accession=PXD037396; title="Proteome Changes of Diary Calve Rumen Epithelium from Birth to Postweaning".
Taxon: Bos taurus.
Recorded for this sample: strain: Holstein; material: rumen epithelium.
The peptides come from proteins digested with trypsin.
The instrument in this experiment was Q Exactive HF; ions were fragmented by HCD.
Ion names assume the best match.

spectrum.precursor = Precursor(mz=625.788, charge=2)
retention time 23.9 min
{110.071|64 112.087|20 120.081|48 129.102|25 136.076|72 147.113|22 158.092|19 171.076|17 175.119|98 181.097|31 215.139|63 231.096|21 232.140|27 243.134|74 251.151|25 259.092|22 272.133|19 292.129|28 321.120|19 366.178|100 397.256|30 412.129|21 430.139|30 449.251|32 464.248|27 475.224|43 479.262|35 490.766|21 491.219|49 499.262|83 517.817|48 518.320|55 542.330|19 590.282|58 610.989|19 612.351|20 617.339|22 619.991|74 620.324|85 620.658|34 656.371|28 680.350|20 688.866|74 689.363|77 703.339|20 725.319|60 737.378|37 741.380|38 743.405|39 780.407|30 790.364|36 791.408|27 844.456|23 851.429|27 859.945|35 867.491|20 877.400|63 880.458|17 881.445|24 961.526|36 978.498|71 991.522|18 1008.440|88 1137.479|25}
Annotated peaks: 175.119 [y1], 475.224 [y4], 703.339 [y6], 790.364 [y7], 877.400 [y8], 1008.440 [y9], 1137.479 [y10], 243.134 [b2], 158.092 [y1-NH3], 272.133 [y2-NH3], 215.139 [a2], 112.087 [imm R-NH3]
Shortlist: {"IEMSSLDGENR": 0.99}
Chemical formula: C49H83N15O21S
Intensity explained: 22%
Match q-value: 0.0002
Source protein: Nidogen-2 (NID2, A7E306)
Protein positions: 1186-1196
Protein's organism: Bos taurus
Neutral mass: 1249.561 Da
Residues the ladder does not order: L6-D7, G8-N10